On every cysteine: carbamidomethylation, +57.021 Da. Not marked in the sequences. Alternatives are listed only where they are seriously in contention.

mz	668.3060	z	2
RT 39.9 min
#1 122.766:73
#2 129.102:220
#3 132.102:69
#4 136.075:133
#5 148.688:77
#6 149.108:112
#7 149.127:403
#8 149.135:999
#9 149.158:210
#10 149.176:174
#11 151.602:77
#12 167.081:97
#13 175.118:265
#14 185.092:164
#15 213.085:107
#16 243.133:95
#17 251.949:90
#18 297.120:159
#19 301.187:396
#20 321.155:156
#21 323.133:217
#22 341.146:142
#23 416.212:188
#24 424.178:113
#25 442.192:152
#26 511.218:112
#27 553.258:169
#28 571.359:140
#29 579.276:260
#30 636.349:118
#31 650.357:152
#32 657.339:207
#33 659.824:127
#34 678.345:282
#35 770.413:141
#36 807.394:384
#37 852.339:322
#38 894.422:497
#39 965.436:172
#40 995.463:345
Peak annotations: 129.102 -> y1-H2O, 136.075 -> Y immonium, 185.092 -> a2, 213.085 -> b2, 301.187 -> y3, 323.133 -> b3-H2O, 341.146 -> b3, 416.212 -> y4, 424.178 -> b4-H2O, 442.192 -> b4, 511.218 -> b5-H2O, 553.258 -> y10-H2O(2+), 579.276 -> y5, 678.345 -> y6, 807.394 -> y7, 894.422 -> y8, 995.463 -> y9
Call: [Gln->pyro-Glu]-QTQTSEVYDGPK (very strong)
PTMs: cyclisation to pyroglutamate on the N-terminus
Mass error: -1.2 ppm
Share of listed intensity explained: 47%
Protein match: Pericentriolar material 1 protein (PCM1, Q15154)
Residues: 1750-1761
Organism: Homo sapiens
Measured neutral mass: 1334.597 Da
Stretches of unproven order: Q1-T2, G10-K12

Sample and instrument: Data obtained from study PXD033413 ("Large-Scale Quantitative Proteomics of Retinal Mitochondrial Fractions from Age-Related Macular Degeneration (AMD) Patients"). The sample under study is from Homo sapiens. Sample conditions: material: retinal pigment epithelium, organelle-enriched fraction; clinical group: no AMD (Minnesota Grading System stage 1). Digestion: trypsin. What were the spectra measured on? Orbitrap Fusion Lumos.